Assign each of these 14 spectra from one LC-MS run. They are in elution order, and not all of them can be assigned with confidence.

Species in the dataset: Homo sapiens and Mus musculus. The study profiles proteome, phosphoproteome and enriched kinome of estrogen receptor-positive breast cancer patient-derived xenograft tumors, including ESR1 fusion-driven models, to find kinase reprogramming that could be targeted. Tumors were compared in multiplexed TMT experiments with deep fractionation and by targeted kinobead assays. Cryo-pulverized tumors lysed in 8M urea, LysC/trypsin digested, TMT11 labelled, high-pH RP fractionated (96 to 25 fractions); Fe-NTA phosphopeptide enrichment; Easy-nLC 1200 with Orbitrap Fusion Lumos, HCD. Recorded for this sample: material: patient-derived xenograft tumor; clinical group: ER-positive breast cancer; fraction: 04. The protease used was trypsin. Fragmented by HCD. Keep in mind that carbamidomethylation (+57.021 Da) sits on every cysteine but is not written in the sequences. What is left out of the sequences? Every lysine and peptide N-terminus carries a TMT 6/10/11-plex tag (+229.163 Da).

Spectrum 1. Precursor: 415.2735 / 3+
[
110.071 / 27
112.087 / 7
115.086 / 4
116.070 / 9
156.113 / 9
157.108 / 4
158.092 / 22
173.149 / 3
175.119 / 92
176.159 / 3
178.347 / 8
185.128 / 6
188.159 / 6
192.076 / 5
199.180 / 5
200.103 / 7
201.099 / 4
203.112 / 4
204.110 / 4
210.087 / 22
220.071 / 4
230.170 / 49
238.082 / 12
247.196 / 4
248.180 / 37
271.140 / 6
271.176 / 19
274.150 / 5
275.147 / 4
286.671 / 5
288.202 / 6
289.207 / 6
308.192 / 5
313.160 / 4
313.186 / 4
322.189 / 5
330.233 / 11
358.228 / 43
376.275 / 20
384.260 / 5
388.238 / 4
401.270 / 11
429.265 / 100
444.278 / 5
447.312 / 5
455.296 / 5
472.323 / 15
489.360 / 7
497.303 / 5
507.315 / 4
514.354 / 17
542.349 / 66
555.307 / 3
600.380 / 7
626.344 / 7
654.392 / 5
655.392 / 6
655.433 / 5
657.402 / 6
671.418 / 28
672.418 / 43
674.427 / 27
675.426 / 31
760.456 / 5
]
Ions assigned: no assignments
ID: no peptide assigned

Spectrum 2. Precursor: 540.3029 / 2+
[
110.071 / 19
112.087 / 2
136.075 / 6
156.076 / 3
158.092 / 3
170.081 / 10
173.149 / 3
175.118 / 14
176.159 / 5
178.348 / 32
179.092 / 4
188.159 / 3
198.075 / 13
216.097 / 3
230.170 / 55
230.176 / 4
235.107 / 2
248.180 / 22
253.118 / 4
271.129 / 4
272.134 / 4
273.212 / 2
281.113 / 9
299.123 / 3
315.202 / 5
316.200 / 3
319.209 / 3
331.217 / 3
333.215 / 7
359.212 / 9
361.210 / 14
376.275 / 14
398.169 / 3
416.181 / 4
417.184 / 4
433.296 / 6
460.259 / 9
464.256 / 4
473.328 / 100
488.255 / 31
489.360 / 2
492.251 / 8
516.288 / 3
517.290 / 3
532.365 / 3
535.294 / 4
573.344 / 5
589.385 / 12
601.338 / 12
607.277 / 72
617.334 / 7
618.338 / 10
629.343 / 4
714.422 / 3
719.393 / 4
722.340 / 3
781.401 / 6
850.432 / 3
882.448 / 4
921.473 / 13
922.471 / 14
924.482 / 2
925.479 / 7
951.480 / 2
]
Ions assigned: no assignments
ID: unidentified

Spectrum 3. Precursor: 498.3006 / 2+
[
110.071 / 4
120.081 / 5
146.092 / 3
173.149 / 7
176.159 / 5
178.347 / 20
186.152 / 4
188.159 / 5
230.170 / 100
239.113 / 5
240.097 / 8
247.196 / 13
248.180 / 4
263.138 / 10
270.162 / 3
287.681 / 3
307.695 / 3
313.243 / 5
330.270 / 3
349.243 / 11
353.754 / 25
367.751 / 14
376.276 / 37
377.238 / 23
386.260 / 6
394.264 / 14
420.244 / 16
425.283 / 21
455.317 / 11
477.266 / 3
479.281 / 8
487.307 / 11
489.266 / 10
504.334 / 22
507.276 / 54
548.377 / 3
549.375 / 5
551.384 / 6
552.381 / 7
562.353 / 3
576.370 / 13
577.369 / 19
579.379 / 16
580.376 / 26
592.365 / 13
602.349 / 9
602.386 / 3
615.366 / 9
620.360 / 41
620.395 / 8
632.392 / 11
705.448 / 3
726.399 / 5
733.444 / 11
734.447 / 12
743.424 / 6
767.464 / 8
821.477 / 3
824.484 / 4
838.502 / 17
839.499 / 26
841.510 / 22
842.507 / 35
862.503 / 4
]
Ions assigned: no assignments
ID: no reliable match

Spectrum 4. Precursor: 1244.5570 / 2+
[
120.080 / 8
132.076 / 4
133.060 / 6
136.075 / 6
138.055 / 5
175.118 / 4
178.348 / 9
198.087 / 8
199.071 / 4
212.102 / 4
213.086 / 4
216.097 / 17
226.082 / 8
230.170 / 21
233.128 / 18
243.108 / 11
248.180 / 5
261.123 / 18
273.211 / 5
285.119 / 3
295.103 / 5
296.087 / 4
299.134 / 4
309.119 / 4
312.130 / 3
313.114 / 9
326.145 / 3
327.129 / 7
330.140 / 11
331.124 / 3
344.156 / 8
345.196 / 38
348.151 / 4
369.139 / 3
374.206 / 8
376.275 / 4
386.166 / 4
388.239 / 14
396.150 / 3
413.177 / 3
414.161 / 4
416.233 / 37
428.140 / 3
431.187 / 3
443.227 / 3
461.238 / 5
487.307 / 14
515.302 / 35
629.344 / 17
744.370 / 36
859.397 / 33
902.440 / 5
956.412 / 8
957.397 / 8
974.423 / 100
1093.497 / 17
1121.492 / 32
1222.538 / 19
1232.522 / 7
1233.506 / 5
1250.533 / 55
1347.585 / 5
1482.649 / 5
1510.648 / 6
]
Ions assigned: no assignments
ID: unknown

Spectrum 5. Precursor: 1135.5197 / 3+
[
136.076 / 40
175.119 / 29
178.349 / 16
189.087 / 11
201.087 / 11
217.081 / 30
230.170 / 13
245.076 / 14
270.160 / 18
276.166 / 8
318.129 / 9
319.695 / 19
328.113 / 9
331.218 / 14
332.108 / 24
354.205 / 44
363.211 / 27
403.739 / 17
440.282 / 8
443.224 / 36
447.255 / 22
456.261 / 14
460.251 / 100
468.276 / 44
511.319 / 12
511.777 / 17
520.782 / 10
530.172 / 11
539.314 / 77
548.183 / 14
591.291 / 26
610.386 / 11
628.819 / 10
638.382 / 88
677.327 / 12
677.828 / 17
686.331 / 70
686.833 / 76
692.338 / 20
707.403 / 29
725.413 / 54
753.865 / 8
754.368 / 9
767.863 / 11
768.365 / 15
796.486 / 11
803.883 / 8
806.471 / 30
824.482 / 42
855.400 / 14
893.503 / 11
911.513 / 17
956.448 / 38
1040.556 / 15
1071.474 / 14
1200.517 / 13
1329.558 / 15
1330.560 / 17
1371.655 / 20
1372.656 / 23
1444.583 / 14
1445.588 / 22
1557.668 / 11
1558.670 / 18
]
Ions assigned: y1+ +R 175.119 | y2+ +T 276.166 | y4+ +PS 460.251 | y5+ +M 591.291 | y6+ +T 692.338 | y7+ +Y 855.400 | y8+ +T 956.448 | y9+ +D 1071.474 | y10+ +E 1200.517 | y11+ +E 1329.558 | y12+ +D 1444.583 | y13+ +I 1557.668 | b1+ +T 331.218 | b2+ +H 468.276 | b3+ +A 539.314 | b3++ 270.160 | b4+ +V 638.382 | b4++ 319.695 | b5+ +S 725.413 | b5++ 363.211 | b6+ +V 824.482 | b7+ +S 911.513 | b7++ 456.261 | b8+ +E 1040.556 | b8++ 520.782 | b10++ +TD 628.819 | b11+ +D 1371.655 | b11++ 686.331 | b12++ +Y 767.863 | y4-NH3+ 443.224 | b5-H2O+ 707.403 | b5-H2O++ 354.205 | b6-H2O+ 806.471 | b6-H2O++ 403.739 | b7-H2O+ 893.503 | b7-H2O++ 447.255 | b8-H2O++ 511.777 | b11-H2O++ 677.327 | a2+ 440.282 | a3+ 511.319 | a4+ 610.386 | a6+ 796.486 | internal ST 189.087 | internal AE 201.087 | internal SE 217.081 | internal DE 245.076 | internal SET 318.129 | internal TDD 332.108 | immonium Y 136.076 | cleaved tag 230.170 | b11-H2O++ iso1 677.828 | b11++ iso1 686.833 | b12++ iso1 768.365 | y11+ iso1 1330.560 | b11+ iso1 1372.656 | y12+ iso1 1445.588 | y13+ iso1 1558.670
ID: THAVSVSETDDYAEIIDEEDTYTMPSTR
Confidence: 0.99
Theoretical neutral mass: 3403.5452 Da | Bond coverage: 23 of 27

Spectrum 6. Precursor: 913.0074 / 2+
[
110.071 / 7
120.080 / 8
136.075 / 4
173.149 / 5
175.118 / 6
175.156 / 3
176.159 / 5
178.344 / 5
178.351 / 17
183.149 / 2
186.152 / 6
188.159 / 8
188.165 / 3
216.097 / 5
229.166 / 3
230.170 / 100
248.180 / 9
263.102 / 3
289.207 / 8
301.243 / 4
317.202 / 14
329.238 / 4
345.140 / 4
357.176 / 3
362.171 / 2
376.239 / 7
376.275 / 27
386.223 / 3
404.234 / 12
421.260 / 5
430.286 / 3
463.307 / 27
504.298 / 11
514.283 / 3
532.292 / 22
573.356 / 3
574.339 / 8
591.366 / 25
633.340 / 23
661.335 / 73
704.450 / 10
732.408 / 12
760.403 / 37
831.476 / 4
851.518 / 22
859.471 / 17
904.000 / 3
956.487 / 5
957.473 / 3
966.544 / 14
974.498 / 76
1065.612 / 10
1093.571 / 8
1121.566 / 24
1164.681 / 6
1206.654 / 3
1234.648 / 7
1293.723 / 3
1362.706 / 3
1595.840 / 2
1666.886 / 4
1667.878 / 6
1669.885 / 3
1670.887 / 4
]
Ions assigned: no assignments
ID: unknown

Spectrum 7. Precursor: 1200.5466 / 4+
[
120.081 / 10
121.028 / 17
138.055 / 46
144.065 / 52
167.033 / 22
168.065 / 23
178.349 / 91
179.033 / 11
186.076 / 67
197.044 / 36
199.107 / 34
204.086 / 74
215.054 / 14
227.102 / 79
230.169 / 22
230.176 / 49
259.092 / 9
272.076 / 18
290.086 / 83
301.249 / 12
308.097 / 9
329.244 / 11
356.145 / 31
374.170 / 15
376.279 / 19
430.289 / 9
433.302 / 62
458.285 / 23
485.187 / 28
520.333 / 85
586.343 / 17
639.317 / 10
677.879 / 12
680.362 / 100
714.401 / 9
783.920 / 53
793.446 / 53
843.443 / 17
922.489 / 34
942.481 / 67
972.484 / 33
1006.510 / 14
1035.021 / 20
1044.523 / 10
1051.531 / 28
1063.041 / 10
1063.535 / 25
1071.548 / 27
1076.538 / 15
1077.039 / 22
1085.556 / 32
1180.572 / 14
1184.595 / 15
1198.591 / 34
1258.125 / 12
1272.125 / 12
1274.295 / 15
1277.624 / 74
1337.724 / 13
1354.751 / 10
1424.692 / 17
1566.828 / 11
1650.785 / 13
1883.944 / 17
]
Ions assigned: no assignments
ID: unknown

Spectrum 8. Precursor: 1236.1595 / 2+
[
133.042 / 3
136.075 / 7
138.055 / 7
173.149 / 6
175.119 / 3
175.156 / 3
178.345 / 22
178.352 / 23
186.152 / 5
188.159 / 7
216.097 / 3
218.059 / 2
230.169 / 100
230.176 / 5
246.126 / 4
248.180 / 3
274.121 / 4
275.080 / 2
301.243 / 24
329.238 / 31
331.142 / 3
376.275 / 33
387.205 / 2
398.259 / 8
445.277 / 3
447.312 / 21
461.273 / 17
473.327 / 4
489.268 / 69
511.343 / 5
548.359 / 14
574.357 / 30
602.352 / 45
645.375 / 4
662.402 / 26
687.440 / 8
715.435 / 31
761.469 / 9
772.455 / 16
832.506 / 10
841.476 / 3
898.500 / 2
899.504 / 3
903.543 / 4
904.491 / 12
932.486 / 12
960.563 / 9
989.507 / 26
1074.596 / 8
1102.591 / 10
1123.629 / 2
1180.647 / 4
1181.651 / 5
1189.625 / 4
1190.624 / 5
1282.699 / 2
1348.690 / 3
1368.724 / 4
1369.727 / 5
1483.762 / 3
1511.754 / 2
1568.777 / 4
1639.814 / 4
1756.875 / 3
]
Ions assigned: no assignments
ID: not identified

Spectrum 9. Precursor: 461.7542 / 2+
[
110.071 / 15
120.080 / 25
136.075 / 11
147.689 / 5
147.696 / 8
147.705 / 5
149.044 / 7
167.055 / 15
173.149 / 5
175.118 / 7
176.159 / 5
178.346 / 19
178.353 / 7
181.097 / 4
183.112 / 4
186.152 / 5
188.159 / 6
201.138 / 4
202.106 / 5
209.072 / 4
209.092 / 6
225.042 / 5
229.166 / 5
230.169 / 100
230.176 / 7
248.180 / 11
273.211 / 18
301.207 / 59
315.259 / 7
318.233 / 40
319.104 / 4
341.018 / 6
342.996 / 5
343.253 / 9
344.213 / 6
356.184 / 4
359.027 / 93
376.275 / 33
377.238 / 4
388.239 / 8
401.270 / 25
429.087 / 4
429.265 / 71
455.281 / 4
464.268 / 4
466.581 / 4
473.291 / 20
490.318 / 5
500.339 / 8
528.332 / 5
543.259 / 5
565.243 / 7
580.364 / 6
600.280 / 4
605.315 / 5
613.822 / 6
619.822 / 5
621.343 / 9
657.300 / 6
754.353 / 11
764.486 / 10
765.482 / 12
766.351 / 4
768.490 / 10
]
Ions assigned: no assignments
ID: no reliable match

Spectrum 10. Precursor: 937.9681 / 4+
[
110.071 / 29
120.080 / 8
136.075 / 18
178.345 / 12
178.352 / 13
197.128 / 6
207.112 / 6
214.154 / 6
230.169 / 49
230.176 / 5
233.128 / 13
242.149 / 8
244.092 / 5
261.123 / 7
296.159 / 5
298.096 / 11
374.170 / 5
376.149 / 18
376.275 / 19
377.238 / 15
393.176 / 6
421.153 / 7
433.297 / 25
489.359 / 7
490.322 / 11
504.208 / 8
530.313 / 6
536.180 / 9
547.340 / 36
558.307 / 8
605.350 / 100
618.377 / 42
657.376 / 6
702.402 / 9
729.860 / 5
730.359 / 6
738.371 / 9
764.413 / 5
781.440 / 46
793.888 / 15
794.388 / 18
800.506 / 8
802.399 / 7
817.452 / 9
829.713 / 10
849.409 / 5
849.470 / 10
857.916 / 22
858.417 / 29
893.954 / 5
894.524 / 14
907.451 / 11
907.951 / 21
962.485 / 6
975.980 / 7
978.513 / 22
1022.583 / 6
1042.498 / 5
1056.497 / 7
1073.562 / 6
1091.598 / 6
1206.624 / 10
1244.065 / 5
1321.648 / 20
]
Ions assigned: y1+ +K 376.275 | y2+ +G 433.297 | y3+ +N 547.340 | y4+ +A 618.377 | y5+ +Y 781.440 | y6+ +I 894.524 | y7+ +Q 1022.583 | b1+ +F 377.238 | b2+ +L 490.322 | b3+ +D 605.350 | b4+ +P 702.402 | b5+ +F 849.470 | b6+ +E 978.513 | b7+ +I 1091.598 | b8+ +D 1206.624 | b9+ +D 1321.648 | b10++ +H 729.860 | b11++ +Q 793.888 | b12++ +Q 857.916 | b13++ +V 907.451 | b14++ +H 975.980 | y3-NH3+ 530.313 | y5-NH3+ 764.413 | b12-NH3++ 849.409 | internal QL-CO 214.154 | internal PY-CO 233.128 | internal QL 242.149 | internal DQ 244.092 | internal PY 261.123 | internal HC 298.096 | internal PFE 374.170 | internal PYD 376.149 | internal CPY 421.153 | internal PYDQ 504.208 | internal CPYD 536.180 | immonium H 110.071 | immonium F 120.080 | immonium Y 136.075 | cleaved tag 230.169 | b10++ iso1 730.359 | b11++ iso1 794.388 | b12++ iso1 858.417 | b13++ iso1 907.951
ID: FLDPFEIDDHQQVHCPYDQLQIYANGK
Confidence: 0.99
Theoretical neutral mass: 3747.8397 Da | Bond coverage: 21 of 26

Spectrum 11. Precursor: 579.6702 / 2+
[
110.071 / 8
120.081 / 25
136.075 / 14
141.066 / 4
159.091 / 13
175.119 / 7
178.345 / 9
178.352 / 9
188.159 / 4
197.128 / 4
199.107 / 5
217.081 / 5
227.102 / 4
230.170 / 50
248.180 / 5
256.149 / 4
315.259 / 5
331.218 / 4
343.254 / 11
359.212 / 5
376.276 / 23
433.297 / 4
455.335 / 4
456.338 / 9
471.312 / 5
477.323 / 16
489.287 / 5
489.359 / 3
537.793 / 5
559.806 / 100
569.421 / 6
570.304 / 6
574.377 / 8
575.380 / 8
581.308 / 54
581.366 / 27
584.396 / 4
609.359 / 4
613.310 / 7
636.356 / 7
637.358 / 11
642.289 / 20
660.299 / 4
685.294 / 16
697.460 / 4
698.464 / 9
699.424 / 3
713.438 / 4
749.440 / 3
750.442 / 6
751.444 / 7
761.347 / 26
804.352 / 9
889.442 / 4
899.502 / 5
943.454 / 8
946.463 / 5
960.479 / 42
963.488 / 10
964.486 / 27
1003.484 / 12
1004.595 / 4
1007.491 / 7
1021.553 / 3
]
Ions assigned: no assignments
ID: unassigned

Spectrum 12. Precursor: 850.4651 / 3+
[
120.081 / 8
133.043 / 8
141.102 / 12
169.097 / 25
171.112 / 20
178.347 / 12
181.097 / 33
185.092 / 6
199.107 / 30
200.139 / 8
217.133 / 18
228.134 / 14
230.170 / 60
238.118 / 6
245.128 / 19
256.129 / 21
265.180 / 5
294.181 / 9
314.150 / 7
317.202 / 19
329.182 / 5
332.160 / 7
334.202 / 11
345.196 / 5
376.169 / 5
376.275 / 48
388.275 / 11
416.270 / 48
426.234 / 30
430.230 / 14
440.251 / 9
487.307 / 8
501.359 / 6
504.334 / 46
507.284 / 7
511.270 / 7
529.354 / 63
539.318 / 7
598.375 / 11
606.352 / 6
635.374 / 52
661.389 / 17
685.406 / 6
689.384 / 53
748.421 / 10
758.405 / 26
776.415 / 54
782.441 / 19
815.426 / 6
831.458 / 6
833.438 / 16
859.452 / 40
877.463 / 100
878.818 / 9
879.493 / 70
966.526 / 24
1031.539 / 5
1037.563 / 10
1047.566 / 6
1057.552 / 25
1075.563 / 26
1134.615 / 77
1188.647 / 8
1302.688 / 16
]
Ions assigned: y1+ +K 376.275 | y2+ +Q 504.334 | y3+ +M 635.374 | y4+ +F 782.441 | y5+ +P 879.493 | y5++ 440.251 | y6+ +S 966.526 | y7+ +A 1037.563 | y8+ +P 1134.615 | b1+ +S 317.202 | b2+ +V 416.270 | b3+ +L 529.354 | b4+ +C 689.384 | b5+ +S 776.415 | b6+ +T 877.463 | b8+ +PT 1075.563 | b9+ +I 1188.647 | b10+ +N 1302.688 | y2-NH3+ 487.307 | b5-H2O+ 758.405 | b6-H2O+ 859.452 | b8-H2O+ 1057.552 | a2+ 388.275 | a3+ 501.359 | a4+ 661.389 | a5+ 748.421 | a8+ 1047.566 | internal PA-CO 141.102 | internal PA 169.097 | internal TP-CO 171.112 | internal TP-H2O 181.097 | internal SP 185.092 | internal TP 199.107 | internal IN-CO 200.139 | internal PF-CO 217.133 | internal IN 228.134 | internal PAS-H2O 238.118 | internal PF 245.128 | internal PAS 256.129 | internal SPF-H2O 314.150 | internal TIN 329.182 | internal SPF 332.160 | internal PFM 376.169 | internal PTIN 426.234 | internal PTINI 539.318 | immonium F 120.081 | immonium C(cam) 133.043 | cleaved tag 230.170
ID: SVLCSTPTINIPASPFMQK
Confidence: 0.99
Theoretical neutral mass: 2548.3799 Da | Bond coverage: 17 of 18 | Protein: Lymphokine-activated killer T-cell-originated protein kinase (PBK, Q96KB5) | Taxon: Homo sapiens

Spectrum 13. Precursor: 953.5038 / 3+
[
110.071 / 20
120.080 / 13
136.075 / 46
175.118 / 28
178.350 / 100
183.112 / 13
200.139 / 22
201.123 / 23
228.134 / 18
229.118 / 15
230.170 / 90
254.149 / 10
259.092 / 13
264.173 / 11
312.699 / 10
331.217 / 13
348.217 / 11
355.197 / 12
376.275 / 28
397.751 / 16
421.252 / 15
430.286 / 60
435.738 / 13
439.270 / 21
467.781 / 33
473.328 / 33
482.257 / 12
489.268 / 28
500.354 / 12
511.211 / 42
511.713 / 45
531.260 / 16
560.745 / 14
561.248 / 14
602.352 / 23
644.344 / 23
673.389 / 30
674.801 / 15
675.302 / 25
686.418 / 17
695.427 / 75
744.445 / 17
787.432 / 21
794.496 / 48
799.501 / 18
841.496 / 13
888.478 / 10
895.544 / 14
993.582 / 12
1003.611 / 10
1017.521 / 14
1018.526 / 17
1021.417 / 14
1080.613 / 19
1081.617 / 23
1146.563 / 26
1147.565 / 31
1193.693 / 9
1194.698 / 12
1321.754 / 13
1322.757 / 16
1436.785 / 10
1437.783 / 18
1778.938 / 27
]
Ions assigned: no assignments
ID: no confident match

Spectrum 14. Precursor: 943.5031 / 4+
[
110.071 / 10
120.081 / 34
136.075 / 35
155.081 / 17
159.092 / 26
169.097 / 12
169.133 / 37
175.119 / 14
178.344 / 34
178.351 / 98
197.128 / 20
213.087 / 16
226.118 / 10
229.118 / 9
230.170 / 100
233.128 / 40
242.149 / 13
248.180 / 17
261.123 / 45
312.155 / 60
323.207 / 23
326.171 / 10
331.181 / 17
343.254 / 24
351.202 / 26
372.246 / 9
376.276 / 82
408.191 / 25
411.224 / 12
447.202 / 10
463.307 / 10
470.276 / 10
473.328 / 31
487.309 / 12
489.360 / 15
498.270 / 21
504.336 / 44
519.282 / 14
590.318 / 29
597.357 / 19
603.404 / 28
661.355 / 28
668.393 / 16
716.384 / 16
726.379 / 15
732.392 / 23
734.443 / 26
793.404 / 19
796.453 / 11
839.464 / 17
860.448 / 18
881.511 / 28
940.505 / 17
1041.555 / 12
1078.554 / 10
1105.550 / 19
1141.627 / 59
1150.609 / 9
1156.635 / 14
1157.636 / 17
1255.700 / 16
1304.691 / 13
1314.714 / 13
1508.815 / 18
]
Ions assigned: y1+ +K 376.276 | y2+ +Q 504.336 | y3+ +V 603.404 | y4+ +M 734.443 | y5+ +F 881.511 | y7+ +PY 1141.627 | y8+ +Y 1304.691 | b2+ +AA 372.246 | b3+ +M[+15.9949] 519.282 | b4+ +A 590.318 | b5+ +A 661.355 | b6+ +A 732.392 | b7+ +Q 860.448 | b10+ +SGT 1105.550 | y2-NH3+ 487.309 | b5-CH4SO+ 597.357 | b6-CH4SO+ 668.393 | b7-CH4SO+ 796.453 | b9-CH4SO+ 940.505 | b10-CH4SO+ 1041.555 | internal PVD 312.155 | internal PGPV 351.202 | internal PYF 408.191 | internal PVDV 411.224 | internal PGPVF 498.270 | immonium F 120.081 | immonium Y 136.075 | cleaved tag 230.170
ID: AAM[+15.9949]AAAQSGTPGPVFVELPVDVLYPYFMVQK
Confidence: 0.90
Theoretical neutral mass: 3769.9869 Da | Bond coverage: 14 of 30 | Protein: 2-hydroxyacyl-CoA lyase 2 (ILVBL, A1L0T0) | Taxon: Homo sapiens